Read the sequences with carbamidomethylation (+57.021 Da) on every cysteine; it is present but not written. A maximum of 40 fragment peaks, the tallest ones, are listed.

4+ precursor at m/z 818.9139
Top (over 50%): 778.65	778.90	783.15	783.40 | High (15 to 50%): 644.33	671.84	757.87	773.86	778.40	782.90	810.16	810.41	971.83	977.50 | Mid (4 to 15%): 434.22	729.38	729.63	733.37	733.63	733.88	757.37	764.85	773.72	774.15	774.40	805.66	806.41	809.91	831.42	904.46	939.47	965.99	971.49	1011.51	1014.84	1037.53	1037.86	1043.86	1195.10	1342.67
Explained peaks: -
Proposed peptides: no peptide assigned
Neutral mass: 3271.626 Da

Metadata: The sample comes from Mus musculus. The sample: material: hippocampal synaptosomes; treatment: DSSO cross-linking. Proteins were proteolysed with trypsin. Acquired on LTQ Orbitrap with CID.